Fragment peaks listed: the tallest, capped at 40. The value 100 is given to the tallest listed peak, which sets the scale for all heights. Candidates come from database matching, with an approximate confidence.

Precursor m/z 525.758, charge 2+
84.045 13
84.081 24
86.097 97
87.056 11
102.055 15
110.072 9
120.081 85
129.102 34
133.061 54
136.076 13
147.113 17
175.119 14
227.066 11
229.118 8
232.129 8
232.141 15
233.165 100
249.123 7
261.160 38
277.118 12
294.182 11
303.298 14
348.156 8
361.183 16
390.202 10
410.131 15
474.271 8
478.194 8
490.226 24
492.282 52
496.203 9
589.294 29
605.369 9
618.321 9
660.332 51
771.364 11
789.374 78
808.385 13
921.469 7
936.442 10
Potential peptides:
  EDNSLPTFK	99%
Modified residues: none; Formula: C46H71N11O17; Observed mass: 1049.501 Da; Residues the ladder does not order: D2-S4, P6-T7
Ion assignments:
86.097	Imm-L/I
120.081	Imm-F
492.282	y4
129.102	y1-18
84.081	Imm-K-17
147.113	y1
102.055	a1
84.045	Imm-E-18
87.056	Imm-N
227.066	b2-18
294.182	y2
605.369	y5
474.271	y4-18
921.469	y8
Apparently also in the isolation window: LFEAVEEGR (2+), giving y1 175.119, y2 232.141, b2 261.160, y3 361.183, b3 390.202, y4 490.226, y5 589.294, y6 660.332, y7 789.374, y8 936.442

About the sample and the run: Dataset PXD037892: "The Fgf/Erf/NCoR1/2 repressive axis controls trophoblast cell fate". The sample was sourced from Mus musculus. Sample conditions: strain: TSGFP trophoblast stem cell line; material: trophoblast stem cells; genotype: Tbl1x-3xFlag overexpression; treatment: PD0325901; dose: 3 µM; extract: anti-FLAG co-immunoprecipitation of nuclear extract, on-bead digest; method: Q Exactive HF. The proteins underwent trypsin digestion. Dissociation method: HCD.